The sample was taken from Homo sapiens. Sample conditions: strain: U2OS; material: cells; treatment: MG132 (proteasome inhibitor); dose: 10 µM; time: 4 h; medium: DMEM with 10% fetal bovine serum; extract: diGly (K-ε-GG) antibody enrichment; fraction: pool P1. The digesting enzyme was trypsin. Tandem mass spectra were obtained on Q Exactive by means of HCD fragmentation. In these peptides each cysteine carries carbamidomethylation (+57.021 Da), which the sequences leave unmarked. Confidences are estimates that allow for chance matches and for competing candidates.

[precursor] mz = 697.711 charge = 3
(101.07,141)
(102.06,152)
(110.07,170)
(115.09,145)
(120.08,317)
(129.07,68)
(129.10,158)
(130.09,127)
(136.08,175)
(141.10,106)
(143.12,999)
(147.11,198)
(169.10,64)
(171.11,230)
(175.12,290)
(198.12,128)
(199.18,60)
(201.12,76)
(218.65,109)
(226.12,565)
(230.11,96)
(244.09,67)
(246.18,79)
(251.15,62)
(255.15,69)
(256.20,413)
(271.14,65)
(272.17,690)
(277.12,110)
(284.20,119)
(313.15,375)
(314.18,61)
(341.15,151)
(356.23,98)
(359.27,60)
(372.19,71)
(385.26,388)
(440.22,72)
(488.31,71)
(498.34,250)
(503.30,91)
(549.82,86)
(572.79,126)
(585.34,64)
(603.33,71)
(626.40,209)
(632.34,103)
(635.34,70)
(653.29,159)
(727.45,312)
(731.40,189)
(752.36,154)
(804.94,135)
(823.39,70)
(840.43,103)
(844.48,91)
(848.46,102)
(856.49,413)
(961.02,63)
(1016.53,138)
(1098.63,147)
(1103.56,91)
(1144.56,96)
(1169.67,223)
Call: AVPQSPENVAK[+114.0429]ETQILPR
Probability correct: 99%
Modifications: a diglycine remnant of ubiquitin on K11
Chemical formula: C90H151N27O30
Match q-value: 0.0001
Protein: Intermembrane lipid transfer protein VPS13C (VPS13C, Q709C8)
Residues: 2067-2084
Neutral mass: 2090.111 Da
Fragment assignments: immonium Q (101.07), immonium E (102.06), a2 (143.12), b2 (171.11), y1 (175.12), internal PQ-CO (198.12), internal PQ (226.12), internal TQ (230.11), internal EN (244.09), y2-NH3 (255.15), y2 (272.17), internal PQS (313.15), internal AK[+114.0429] (314.18), internal PEN (341.15), internal K[+114.0429]E (372.19), y3 (385.26), internal PENV (440.22), y4 (498.34), y8(2+) (549.82), y9(2+) (585.34), y5 (626.40), internal PQSPEN (653.29), y6 (727.45), y13(2+) (804.94), b8 (823.39), y14(2+) (848.46), y7 (856.49), y16(2+) (961.02), y8 (1098.63), y9 (1169.67)